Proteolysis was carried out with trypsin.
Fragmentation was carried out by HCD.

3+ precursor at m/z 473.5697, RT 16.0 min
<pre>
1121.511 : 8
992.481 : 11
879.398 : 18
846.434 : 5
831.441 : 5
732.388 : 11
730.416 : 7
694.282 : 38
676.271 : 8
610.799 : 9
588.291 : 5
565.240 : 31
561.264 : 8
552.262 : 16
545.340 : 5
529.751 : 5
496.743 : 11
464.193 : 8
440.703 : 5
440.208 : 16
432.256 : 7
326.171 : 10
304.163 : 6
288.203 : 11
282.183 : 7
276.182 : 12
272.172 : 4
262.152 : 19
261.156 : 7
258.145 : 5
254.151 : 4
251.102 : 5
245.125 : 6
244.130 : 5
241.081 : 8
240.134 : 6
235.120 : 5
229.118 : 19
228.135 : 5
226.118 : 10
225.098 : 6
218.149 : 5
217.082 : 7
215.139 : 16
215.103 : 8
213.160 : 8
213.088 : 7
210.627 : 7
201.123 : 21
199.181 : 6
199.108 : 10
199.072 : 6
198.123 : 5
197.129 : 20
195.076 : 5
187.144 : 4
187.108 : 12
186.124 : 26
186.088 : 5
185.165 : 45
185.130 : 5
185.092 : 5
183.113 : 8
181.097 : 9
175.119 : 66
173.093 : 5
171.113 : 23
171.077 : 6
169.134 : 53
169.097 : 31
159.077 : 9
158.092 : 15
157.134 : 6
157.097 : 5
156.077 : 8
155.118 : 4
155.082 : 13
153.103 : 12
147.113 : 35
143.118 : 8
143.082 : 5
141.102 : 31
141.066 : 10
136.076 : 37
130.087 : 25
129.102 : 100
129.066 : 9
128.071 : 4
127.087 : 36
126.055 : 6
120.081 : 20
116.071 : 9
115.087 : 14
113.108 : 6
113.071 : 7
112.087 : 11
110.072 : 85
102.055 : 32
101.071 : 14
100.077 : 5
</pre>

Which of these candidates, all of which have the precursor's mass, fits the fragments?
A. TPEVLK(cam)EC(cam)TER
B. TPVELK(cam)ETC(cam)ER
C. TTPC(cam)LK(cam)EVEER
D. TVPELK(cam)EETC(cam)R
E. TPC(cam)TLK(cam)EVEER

Option B. Number of matched b and y ions: 10 for A, 13 for B, 3 for C, 10 for D and 5 for E.

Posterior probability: 0.90
Labelled peaks:
| m/z | ion |
|---|---|
| 175.119 | y1 |
| 304.163 | y2 |
| 464.193 | y3 |
| 565.240 | y4 |
| 694.282 | y5 |
| 879.398 | y6 |
| 440.208 | y6(2+) |
| 992.481 | y7 |
| 496.743 | y7(2+) |
| 1121.511 | y8 |
| 561.264 | y8(2+) |
| 610.799 | y9(2+) |
| 199.108 | b2 |
| 158.092 | y1-NH3 |
| 676.271 | y5-H2O |
| 552.262 | y8-H2O(2+) |
| 181.097 | b2-H2O |
| 171.113 | a2 |
| 326.171 | internal PVE |
| 102.055 | imm(E) |
| 112.087 | imm(R-NH3) |